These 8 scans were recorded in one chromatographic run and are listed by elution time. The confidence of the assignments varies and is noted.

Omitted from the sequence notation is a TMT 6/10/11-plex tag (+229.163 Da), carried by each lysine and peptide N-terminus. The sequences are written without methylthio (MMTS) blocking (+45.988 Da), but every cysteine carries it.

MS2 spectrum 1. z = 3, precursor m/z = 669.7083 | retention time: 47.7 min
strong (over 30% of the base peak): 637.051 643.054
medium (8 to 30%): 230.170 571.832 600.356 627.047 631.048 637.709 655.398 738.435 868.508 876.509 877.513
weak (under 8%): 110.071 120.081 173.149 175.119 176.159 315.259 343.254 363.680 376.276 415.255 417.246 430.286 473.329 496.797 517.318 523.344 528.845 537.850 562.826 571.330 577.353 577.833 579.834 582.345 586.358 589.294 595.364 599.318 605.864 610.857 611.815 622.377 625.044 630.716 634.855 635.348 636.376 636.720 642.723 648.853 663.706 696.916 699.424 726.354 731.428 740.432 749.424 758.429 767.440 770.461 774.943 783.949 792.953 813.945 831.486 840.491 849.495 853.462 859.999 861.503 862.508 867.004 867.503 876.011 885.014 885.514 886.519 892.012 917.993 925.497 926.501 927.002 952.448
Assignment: LSST[Phospho]VKDTNFK (confidence 98%)
What each peak is: immonium F = 120.081, cleaved tag = 230.170, a1 = 315.259, b1 = 343.254, y1 = 376.276, b2 = 430.286, b3 = 517.318, y2 = 523.344, b6-H3PO4 2+ = 528.845, b6 2+ = 577.833, b7-H3PO4 2+ = 586.358, b4-H3PO4 = 600.356, y6 2+ = 605.864, b7 2+ = 635.348, parent-H3PO4 3+ = 637.051, y7 2+ = 655.398, parent-H2O 3+ = 663.706, y8-H3PO4 2+ = 696.916, b5-H3PO4 = 699.424, y4 = 738.435, y9-H3PO4 2+ = 740.432, b10-H3PO4 2+ = 767.440, y10-H3PO4 2+ = 783.949, y5 = 853.462

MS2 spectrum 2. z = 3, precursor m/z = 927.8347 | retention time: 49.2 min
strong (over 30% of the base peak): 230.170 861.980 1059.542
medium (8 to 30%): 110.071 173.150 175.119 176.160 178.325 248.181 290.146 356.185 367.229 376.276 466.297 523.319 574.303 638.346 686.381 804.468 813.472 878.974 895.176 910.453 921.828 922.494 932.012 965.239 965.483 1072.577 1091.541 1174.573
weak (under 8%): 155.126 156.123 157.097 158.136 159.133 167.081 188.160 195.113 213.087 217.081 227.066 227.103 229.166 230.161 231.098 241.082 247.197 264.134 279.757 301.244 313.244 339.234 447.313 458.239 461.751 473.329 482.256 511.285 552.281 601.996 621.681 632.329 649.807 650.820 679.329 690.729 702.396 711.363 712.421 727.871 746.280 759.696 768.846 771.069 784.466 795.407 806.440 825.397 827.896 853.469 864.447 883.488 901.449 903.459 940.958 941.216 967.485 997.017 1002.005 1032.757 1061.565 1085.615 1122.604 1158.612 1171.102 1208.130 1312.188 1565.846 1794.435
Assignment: HVGDLGNVTAGKDGVANVSIEDR (confidence 99%)
What each peak is: immonium H = 110.071, y1 = 175.119, cleaved tag = 230.170, y2 = 290.146, a1 = 339.234, b1 = 367.229, b7 2+ = 461.751, b2 = 466.297, b8 2+ = 511.285, b3 = 523.319, b4 = 638.346, b12 2+ = 804.468, b13-NH3 2+ = 853.469, b13 2+ = 861.980, y8 = 903.459, parent-H2O 3+ = 921.828, b7 = 922.494, y10 = 1059.542, y19 2+ = 1072.577, b9 = 1122.604, y21 2+ = 1158.612, y11 = 1174.573, y22 2+ = 1208.130

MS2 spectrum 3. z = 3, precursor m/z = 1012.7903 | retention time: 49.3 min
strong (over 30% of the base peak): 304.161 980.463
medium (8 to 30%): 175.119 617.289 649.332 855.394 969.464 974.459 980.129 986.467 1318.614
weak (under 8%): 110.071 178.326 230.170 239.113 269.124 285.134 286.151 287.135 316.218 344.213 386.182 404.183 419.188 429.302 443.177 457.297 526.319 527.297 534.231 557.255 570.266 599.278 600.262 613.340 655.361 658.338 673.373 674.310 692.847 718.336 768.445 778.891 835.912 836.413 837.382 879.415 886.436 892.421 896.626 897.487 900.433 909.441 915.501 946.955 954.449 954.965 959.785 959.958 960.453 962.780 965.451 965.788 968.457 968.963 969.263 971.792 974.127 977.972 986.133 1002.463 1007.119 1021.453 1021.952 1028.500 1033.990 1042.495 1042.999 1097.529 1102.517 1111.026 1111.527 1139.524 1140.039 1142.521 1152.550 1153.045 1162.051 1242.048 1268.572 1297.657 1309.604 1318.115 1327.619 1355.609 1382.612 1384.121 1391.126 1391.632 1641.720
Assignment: NLS[Phospho]ELEREDSTANEHFHTPTDER (confidence 99%)
What each peak is: immonium H = 110.071, y1 = 175.119, cleaved tag = 230.170, int HT = 239.113, int HF = 285.134, y2-H2O = 286.151, y2-NH3 = 287.135, y2 = 304.161, a1 = 316.218, b1 = 344.213, int FHT = 386.182, y3 = 419.188, a2 = 429.302, int PTDE = 443.177, b2 = 457.297, b3-H3PO4 = 526.319, b7-H3PO4 2+ = 527.297, y9 2+ = 570.266, y5-H2O = 599.278, y5-NH3 = 600.262, y5 = 617.289, b9-H3PO4 2+ = 649.332, b4-H3PO4 = 655.361, b10-H3PO4 2+ = 692.847, y6 = 718.336, b5-H3PO4 = 768.445, b12-H3PO4 2+ = 778.891, b13-H3PO4 2+ = 835.912, b13-H3PO4 2+ iso1 = 836.413, y7-H2O = 837.382, y7 = 855.394, b6-H3PO4 = 897.487, b14-H3PO4 2+ = 900.433, b15-H3PO4 2+ = 968.963, b15-H3PO4 2+ iso1 = 969.464, parent-H3PO4 3+ = 980.129, y8 = 1002.463, parent-NH3 3+ = 1007.119, y17 2+ = 1021.453, y17 2+ iso1 = 1021.952, b16-H3PO4 2+ = 1042.495, b16-H3PO4 2+ iso1 = 1042.999, b17-H3PO4 2+ = 1111.026, b17-H3PO4 2+ iso1 = 1111.527, y9 = 1139.524, y19 2+ = 1142.521, y10 = 1268.572, b9-H3PO4 = 1297.657, b21-H3PO4 2+ = 1318.115, b21-H3PO4 2+ iso1 = 1318.614, y11 = 1382.612, y14 = 1641.720

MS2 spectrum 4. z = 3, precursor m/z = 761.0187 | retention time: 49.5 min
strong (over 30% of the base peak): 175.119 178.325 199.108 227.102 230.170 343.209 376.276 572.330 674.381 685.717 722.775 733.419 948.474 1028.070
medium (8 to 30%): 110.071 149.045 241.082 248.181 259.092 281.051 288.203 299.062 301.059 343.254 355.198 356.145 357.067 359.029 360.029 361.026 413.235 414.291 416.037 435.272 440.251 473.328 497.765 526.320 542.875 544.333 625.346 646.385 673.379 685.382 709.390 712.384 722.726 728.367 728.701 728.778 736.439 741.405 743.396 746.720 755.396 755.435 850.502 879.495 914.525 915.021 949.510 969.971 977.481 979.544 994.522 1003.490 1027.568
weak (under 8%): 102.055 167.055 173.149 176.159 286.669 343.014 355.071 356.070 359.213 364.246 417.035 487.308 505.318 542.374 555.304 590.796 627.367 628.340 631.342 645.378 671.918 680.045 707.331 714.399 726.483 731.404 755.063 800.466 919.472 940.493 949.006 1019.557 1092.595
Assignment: NSITS[Phospho]SSDGEDGLHHFLR (confidence 45%) or NS[Phospho]ITSSSDGEDGLHHFLR (confidence 30%) or NSITSS[Phospho]SDGEDGLHHFLR (confidence 10%) or NSITSSS[Phospho]DGEDGLHHFLR (confidence 10%)
What each peak is under the best match: immonium E = 102.055, immonium H = 110.071, y1 = 175.119, cleaved tag = 230.170, y4 2+ = 286.669, y2 = 288.203, y5 2+ = 355.198, b2-H2O = 413.235, y3 = 435.272, y7 2+ = 440.251, y8 2+ = 497.765, b3-H2O = 526.320, b3 = 544.333, y4-NH3 = 555.304, y4 = 572.330, y10 2+ = 590.796, b4-H2O = 627.367, b4 = 645.378, y5 = 709.390, b5-H3PO4 = 714.399, parent-H3PO4 3+ = 728.367, parent-H3PO4 3+ iso1 = 728.701, y7 = 879.495, y8 = 994.522, b8-H3PO4 = 1003.490

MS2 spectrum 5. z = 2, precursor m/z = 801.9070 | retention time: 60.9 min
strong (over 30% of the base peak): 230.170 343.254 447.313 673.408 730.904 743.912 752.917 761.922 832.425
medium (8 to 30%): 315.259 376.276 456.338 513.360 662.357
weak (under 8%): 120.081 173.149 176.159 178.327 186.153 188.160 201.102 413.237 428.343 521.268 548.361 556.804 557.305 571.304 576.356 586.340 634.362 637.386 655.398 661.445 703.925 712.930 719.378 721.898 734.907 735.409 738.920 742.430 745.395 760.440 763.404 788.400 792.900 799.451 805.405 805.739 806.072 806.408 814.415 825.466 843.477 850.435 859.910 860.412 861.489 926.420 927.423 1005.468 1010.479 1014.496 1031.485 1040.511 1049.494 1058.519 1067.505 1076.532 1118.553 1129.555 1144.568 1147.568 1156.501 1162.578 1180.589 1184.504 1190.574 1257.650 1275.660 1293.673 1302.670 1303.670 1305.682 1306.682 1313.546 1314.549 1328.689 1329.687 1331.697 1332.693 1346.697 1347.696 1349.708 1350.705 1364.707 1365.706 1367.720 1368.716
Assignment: LLGCTS[Phospho]PEAK (confidence 95%)
What each peak is: cleaved tag = 230.170, a1 = 315.259, b1 = 343.254, y1 = 376.276, a2 = 428.343, y2 = 447.313, b2 = 456.338, b3 = 513.360, y3 = 576.356, a4 = 634.362, y4-H2O = 655.398, b4 = 662.357, y4 = 673.408, a5 = 735.409, y5-H3PO4 = 742.430, b5-H2O = 745.395, parent-H3PO4 2+ = 752.917, b5 = 763.404, parent-H2O 2+ = 792.900, b6-H3PO4 = 832.425, y6-H3PO4 = 843.477, y8-H3PO4 = 1049.494, b8-H3PO4 = 1058.519, b9-H3PO4 = 1129.555, b8 = 1156.501, y9-H3PO4 = 1162.578

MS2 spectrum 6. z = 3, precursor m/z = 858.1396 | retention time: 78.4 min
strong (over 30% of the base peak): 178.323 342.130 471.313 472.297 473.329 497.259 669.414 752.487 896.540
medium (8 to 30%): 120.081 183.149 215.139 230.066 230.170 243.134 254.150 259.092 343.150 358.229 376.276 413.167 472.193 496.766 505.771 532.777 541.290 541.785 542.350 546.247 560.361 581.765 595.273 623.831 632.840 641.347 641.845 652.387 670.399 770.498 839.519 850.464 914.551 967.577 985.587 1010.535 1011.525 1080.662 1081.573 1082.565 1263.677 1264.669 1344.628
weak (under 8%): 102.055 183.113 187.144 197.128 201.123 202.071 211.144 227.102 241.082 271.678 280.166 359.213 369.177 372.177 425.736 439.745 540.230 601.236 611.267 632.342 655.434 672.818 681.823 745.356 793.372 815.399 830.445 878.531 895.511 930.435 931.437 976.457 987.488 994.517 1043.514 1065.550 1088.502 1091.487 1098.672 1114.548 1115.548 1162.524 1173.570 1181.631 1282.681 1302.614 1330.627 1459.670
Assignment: QIPTPEDAVTILAGSPLS[Phospho]PK (confidence 95%)
What each peak is: immonium E = 102.055, cleaved tag = 230.170, y3-H3PO4 2+ = 271.678, int PED = 342.130, b1 = 358.229, y1 = 376.276, int PEDA = 413.167, y5 2+ = 425.736, b2 = 471.313, y2 = 473.329, int PTPED = 540.230, y3-H3PO4 = 542.350, int PTPEDA = 611.267, b4-NH3 = 652.387, y4-H3PO4 = 655.434, b4 = 669.414, y5-H3PO4 = 752.487, y14-H2O 2+ = 830.445, y6-H3PO4 = 839.519, y5 = 850.464, b6 = 895.511, y7-H3PO4 = 896.540, y8-H3PO4 = 967.577, y7 = 994.517, b7 = 1010.535, y8 = 1065.550, y9-H3PO4 = 1080.662, b8 = 1081.573, b10-H2O = 1263.677, b10-NH3 = 1264.669

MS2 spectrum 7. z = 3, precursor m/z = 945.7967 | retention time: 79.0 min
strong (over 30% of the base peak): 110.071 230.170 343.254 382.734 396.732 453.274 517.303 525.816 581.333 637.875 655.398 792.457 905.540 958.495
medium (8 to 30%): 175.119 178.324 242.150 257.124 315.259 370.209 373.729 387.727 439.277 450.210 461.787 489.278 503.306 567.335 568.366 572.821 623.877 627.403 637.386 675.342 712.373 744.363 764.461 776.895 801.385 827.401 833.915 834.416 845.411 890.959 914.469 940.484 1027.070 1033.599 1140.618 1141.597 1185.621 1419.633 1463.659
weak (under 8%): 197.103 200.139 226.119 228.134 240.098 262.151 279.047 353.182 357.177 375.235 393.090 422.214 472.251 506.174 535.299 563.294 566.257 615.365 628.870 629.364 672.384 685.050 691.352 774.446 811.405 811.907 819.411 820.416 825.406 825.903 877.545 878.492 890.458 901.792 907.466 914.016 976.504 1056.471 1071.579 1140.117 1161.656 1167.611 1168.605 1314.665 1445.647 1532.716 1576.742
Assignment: IPQSHIQQICENILTS[Phospho]GENLSR (confidence 98%)
What each peak is: immonium H = 110.071, y1 = 175.119, int NI-CO = 200.139, int PQ = 226.119, int NI = 228.134, cleaved tag = 230.170, int IQ = 242.150, int QQ = 257.124, y2 = 262.151, int CE = 279.047, a1 = 315.259, b1 = 343.254, int ENI = 357.177, int IQQ = 370.209, y3 = 375.235, b5-H2O 2+ = 387.727, int CEN = 393.090, b5 2+ = 396.732, int PQSH = 450.210, b6 2+ = 453.274, y4-NH3 = 472.251, y4 = 489.278, int ICEN = 506.174, b7 2+ = 517.303, int PQSHI = 563.294, b3 = 568.366, b8-NH3 2+ = 572.821, b8 2+ = 581.333, a4 = 627.403, b9-H2O 2+ = 628.870, b9-NH3 2+ = 629.364, b4-H2O = 637.386, b9 2+ = 637.875, b4 = 655.398, y6 = 675.342, int PQSHIQ = 691.352, b10 2+ = 712.373, y7-H3PO4 = 744.363, a5 = 764.461, b5-H2O = 774.446, b11 2+ = 776.895, b5 = 792.457, b12-NH3 2+ = 825.406, b12-NH3 2+ iso1 = 825.903, b12 2+ = 833.915, b12 2+ iso1 = 834.416, y8-H3PO4 = 845.411, a6 = 877.545, b13 2+ = 890.458, b13 2+ iso1 = 890.959, b6 = 905.540, y9-H3PO4 = 958.495, b7 = 1033.599, y9 = 1056.471, y10-H3PO4 = 1071.579, b8 = 1161.656, y11-H3PO4 = 1185.621, y12-H3PO4 = 1314.665, y13-H3PO4 = 1463.659, y14-H3PO4 = 1576.742

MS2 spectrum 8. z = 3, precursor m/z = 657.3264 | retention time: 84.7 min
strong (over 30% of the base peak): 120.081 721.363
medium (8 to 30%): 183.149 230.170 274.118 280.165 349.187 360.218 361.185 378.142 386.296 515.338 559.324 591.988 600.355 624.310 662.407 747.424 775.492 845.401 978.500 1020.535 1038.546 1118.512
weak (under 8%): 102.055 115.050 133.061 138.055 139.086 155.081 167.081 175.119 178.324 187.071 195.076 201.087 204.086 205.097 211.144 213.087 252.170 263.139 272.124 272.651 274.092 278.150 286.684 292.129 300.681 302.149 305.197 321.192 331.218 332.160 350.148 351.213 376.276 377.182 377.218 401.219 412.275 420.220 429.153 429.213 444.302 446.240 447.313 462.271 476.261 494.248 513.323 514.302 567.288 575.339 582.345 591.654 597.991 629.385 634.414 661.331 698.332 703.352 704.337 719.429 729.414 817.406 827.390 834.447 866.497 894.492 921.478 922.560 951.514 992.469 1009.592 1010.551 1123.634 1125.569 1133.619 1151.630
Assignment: TLS[Phospho]SFFGSLPGFSSAR (confidence 95%)
What each peak is: immonium F = 120.081, int PG = 155.081, y1 = 175.119, int LP-CO = 183.149, int FG = 205.097, int LP = 211.144, cleaved tag = 230.170, int FGS-H2O = 274.118, int FGS = 292.129, int PGF = 302.149, b1 = 331.218, y7 2+ = 361.185, y4 = 420.220, b2 = 444.302, b3-H3PO4 = 513.323, y5 = 567.288, b4-H3PO4 = 600.355, y6 = 624.310, b4 = 698.332, y7-H2O = 703.352, y7-NH3 = 704.337, y7 = 721.363, b5-H3PO4 = 747.424, a5 = 817.406, b5-H2O = 827.390, y8 = 834.447, b5 = 845.401, b6-H3PO4 = 894.492, y9 = 921.478, b7-H3PO4 = 951.514, y10 = 978.500, b6 = 992.469, b8-H3PO4 = 1038.546, b8-H2O = 1118.512, y11 = 1125.569, b9-H3PO4 = 1151.630

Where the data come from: Species of origin: Mus musculus. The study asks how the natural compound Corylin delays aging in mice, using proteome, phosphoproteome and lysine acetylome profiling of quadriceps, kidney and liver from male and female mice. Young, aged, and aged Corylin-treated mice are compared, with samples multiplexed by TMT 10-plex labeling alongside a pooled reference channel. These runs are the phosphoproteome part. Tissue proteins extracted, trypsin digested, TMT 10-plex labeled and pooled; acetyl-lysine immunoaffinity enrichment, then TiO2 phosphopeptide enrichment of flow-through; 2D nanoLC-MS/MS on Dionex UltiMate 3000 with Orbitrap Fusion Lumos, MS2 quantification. Sample details: strain: C57BL/6J; material: quadriceps muscle; extract: TiO2 phosphopeptide enrichment (acetyl-lysine flow-through); sex: male; mixed groups: young, aged, aged + Corylin, pooled reference. The sample was digested using trypsin. Tandem mass spectra were obtained on Orbitrap Fusion Lumos.